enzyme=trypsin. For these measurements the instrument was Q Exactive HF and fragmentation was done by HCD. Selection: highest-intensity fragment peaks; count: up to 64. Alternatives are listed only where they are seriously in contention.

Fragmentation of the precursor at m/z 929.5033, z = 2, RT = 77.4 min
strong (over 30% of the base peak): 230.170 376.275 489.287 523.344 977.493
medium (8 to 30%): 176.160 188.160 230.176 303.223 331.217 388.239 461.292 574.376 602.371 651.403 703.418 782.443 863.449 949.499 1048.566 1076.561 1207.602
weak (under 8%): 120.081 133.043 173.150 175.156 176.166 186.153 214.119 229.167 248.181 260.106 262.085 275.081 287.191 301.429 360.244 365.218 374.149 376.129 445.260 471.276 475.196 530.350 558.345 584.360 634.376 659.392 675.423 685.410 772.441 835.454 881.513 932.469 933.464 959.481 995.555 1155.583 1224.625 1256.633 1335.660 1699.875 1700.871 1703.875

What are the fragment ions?
376.275 (y1), 523.344 (y2), 651.403 (y3), 782.443 (y4), 881.513 (y5), 995.555 (y6), 1155.583 (y7), 1256.633 (y8), 331.217 (b1), 388.239 (b2), 489.287 (b3), 602.371 (b4), 703.418 (b5), 863.449 (b6), 977.493 (b7), 1076.561 (b8), 1207.602 (b9), 1335.660 (b10), 634.376 (y3-NH3), 471.276 (b3-H2O), 584.360 (b4-H2O), 685.410 (b5-H2O), 959.481 (b7-H2O), 303.223 (a1), 360.244 (a2), 461.292 (a3), 574.376 (a4), 675.423 (a5), 835.454 (a6), 949.499 (a7), 1048.566 (a8), 214.119 (internal-NV), 260.106 (internal-MQ), 262.085 (internal-TC(cam)), 275.081 (internal-C(cam)N), 374.149 (internal-C(cam)NV), 376.129 (internal-TC(cam)N), 475.196 (internal-TC(cam)NV), 120.081 (imm F), 133.043 (imm C(cam)), 230.170 (whole tag)

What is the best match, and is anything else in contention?
(tmt)-TGTLTC(cam)NVMQFK(tmt)
Probability correct: 0.99